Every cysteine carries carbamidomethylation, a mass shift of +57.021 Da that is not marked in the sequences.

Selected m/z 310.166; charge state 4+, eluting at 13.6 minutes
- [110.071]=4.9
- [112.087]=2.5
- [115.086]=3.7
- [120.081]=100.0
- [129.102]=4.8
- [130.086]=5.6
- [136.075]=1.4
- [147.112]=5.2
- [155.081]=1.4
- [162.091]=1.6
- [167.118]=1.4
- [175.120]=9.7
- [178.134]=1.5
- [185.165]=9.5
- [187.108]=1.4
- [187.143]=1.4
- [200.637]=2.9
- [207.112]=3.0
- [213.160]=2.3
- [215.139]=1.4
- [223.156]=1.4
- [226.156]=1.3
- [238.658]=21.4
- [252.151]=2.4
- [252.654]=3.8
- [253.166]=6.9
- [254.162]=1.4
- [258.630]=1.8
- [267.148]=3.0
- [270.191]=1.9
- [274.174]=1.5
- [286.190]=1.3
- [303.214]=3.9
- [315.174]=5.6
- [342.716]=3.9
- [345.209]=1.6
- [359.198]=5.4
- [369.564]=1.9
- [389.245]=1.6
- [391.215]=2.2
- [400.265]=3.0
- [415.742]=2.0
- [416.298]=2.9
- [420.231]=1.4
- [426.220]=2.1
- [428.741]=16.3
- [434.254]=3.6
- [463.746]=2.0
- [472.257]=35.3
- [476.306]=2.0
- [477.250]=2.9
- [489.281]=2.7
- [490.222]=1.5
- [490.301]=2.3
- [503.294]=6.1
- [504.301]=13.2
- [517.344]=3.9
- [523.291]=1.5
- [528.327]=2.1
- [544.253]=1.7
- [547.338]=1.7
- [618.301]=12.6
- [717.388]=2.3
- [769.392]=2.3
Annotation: immonium R-17 = 112.087, immonium F = 120.081, y1 = 175.120, y3^2 = 200.637, int(PK) = 226.156, a2 = 267.148, y2-17 = 286.190, y2 = 303.214, y9^3 = 315.174, y6^2 = 342.716, y3 = 400.265, y8-17^2 = 420.231, y8^2 = 428.741, y9-17^2 = 463.746, y9^2 = 472.257, y5 = 528.327
Likeliest peptide: FFSGDRGAPKR
Match confidence: high
Modifications: none
Formula: C55H84N18O15
Share of listed intensity explained: 53%
Bonds covered: 7 of 10
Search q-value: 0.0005
From protein: Myelin basic protein (Mbp, P04370)

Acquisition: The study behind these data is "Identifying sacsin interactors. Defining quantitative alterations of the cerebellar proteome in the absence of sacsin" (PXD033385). The study's record names Homo sapiens and Mus musculus. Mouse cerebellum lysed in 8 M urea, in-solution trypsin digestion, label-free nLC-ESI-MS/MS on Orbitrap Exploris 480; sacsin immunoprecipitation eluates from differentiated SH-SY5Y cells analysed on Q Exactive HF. Sample details: strain: C57BL/6; material: cerebellum; genotype: Sacs knockout; extract: whole tissue lysate (8 M urea); method: Orbitrap Exploris 480. The proteins had been digested by trypsin. Which fragmentation method? HCD.